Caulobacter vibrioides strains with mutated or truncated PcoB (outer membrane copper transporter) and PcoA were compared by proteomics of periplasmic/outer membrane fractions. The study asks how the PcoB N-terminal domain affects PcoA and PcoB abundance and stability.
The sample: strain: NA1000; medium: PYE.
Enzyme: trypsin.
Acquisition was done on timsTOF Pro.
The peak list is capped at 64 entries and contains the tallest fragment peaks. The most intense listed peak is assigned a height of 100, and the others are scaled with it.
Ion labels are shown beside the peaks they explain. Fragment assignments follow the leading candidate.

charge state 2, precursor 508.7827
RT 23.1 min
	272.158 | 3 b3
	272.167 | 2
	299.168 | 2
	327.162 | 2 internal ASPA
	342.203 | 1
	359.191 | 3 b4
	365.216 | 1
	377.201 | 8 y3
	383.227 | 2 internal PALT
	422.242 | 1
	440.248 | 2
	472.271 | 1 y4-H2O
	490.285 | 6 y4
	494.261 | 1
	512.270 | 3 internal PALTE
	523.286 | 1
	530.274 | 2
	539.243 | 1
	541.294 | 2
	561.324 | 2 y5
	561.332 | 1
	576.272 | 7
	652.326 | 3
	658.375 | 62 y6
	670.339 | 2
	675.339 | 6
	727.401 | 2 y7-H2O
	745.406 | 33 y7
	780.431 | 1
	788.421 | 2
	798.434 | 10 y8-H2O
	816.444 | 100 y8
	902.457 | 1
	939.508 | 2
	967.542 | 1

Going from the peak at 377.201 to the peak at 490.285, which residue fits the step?
Delta = 113.084; match: leucine or isoleucine (L/I) (residue mass 113.084).

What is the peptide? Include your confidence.
SIASPALTEK
Estimated probability: 0.99
Lower-ranked matches: none found

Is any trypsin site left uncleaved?
No missed sites.

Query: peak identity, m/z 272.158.
The peak at m/z 272.158 is assigned to b3, which represents the first 3 residues (SIA), charge 1+.

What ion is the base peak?
That peak, m/z 816.444, is y8: the last 8 residues (ASPALTEK), charge 1+.

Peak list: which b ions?
b3 and b4.